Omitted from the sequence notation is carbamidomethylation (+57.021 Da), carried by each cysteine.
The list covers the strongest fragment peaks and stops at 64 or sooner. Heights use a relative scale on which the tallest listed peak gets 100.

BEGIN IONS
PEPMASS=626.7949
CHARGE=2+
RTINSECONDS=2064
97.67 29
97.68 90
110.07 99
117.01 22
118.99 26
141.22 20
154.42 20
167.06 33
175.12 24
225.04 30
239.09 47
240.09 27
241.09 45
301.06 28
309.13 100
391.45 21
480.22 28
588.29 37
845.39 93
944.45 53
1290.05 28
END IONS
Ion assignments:
- y1, 175.12
- y4, 588.29
- y7, 845.39
- y8, 944.45
- b3, 309.13
- imm. H, 110.07
First choice: GNHVAADEFHR
Estimated confidence: 90%
Molecular formula: C53H77N19O17
Monoisotopic mass: 1251.5745 Da
Precursor error: +0.6 ppm
Explained intensity: 45%
Cleavages seen: 4 of 10
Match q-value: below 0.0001
Protein match: Uncharacterized protein (LtaPh_3431100, A0A640KRZ0)
Residues: 287-297
Protein's organism: Leishmania tarentolae
Precursor neutral mass: 1251.575 Da

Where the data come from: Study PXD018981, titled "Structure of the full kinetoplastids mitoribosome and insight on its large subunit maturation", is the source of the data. Species in the dataset: Leishmania tarentolae and Trypanosoma cruzi cruzi. Digested with trypsin. The peptide ions were fragmented by HCD; the mass spectrometer was Q Exactive.